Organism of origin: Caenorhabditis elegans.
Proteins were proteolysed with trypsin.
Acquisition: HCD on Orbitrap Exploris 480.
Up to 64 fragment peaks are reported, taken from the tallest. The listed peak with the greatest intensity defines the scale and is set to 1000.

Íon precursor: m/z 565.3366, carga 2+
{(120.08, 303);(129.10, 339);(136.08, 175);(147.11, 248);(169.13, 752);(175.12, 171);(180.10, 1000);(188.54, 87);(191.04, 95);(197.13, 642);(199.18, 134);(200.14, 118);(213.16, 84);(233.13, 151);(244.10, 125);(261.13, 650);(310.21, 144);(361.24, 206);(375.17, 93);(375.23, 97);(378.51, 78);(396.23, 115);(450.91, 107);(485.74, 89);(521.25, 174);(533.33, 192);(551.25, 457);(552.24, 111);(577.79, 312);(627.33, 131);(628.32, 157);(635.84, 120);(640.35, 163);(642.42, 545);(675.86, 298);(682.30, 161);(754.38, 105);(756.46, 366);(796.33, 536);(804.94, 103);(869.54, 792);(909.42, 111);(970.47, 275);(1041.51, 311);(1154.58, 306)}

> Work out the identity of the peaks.
147.11 (y1 +K); 361.24 (y3 +TL); 642.42 (y6 +PAI); 756.46 (y7 +N); 869.54 (y8 +I); 261.13 (b2 +LM(+15.99)); 129.10 (y1-H2O); 197.13 (b2-CH4SO); 310.21 (b3-CH4SO); 233.13 (a2); 533.33 (precursor-CH4SO++); 375.17 (M(+15.99)IN internal)

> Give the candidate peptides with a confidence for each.
LM(+15.99)INPAITLK
Conf.: very strong, 99%

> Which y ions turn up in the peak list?
y1, y3, y6, y7 and y8.

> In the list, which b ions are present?
b2.

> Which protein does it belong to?
RNA helicase (let-355, O01598), residues 767 to 776.

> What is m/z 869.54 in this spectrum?
The peak at m/z 869.54 is y8: the last 8 residues (INPAITLK), charge 1+.